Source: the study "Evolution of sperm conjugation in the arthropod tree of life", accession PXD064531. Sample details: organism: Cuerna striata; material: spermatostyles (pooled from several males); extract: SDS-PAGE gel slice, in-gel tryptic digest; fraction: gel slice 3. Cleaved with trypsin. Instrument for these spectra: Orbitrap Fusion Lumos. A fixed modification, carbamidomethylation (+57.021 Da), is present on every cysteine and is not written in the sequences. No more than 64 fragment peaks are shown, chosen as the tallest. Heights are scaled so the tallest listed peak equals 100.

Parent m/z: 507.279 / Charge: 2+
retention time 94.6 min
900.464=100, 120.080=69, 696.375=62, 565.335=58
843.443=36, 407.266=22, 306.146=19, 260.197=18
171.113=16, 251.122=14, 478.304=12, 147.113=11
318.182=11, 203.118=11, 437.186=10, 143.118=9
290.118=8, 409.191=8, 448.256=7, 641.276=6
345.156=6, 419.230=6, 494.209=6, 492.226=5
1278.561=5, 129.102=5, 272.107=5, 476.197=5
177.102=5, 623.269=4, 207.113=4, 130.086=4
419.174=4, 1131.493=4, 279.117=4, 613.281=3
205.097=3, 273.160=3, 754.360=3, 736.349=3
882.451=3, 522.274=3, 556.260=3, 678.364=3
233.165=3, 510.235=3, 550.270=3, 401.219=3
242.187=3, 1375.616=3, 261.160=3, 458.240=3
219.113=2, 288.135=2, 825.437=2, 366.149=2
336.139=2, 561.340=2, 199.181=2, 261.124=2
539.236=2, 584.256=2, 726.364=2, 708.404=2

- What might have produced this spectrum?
  LGFMSAFLK
Confidence: confident

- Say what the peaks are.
  120.080 (imm(F)) | 129.102 (y1-H2O) | 130.086 (y1-NH3) | 143.118 (a2) | 147.113 (y1) | 171.113 (b2) | 177.102 (int(GF-CO)) | 205.097 (int(GF)) | 219.113 (int(AF)) | 233.165 (int(FL-CO)) | 242.187 (y2-H2O) | 251.122 (int(FM-CO)) | 260.197 (y2) | 261.160 (int(FL)) | 272.107 (int(MSA-H2O)) | 279.117 (int(FM)) | 288.135 (int(SAF-H2O)) | 290.118 (int(MSA)) | 306.146 (int(SAF)) | 318.182 (b3) | 336.139 (int(GFM)) | 366.149 (int(FMS)) | 407.266 (y3) | 419.230 (int(SAFL)) | 437.186 (int(FMSA)) | 478.304 (y4) | 565.335 (y5) | 678.364 (y6-H2O) | 696.375 (y6) | 726.364 (a7) | 736.349 (b7-H2O) | 754.360 (b7) | 825.437 (y7-H2O) | 843.443 (y7) | 882.451 (y8-H2O) | 900.464 (y8)

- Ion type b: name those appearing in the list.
  b2, b3 and b7.

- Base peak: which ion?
  The ion y8 gives the peak at m/z 900.464; it corresponds to the last 8 residues (GFMSAFLK), charge 1+.